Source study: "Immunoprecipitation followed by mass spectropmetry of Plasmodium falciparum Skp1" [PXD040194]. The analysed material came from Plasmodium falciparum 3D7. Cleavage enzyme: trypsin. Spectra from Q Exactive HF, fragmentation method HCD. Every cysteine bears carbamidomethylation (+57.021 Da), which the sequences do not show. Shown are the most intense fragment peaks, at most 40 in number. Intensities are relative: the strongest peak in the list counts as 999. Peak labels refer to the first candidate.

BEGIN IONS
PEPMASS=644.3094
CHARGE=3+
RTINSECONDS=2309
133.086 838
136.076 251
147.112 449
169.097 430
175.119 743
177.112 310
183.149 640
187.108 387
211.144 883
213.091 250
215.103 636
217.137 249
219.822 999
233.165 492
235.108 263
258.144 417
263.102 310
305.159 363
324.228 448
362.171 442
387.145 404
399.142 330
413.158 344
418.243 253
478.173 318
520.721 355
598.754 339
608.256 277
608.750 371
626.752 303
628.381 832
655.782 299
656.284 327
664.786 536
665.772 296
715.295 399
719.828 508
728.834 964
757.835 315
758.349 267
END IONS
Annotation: [(147.112, "y1"), (187.108, "a2"), (215.103, "b2"), (258.144, "y2-H2O"), (324.228, "IPI internal"), (362.171, "b3"), (719.828, "y13-H2O(2+)"), (728.834, "y13(2+)")]
Plausible peptides: {"VDFIPISGFEGDNLIEK with a calcium ion in place of two protons (+37.947 Da); the site is not settled": "low, 40%", "anything else": "low, 60%"}
Neutral mass: 1929.906 Da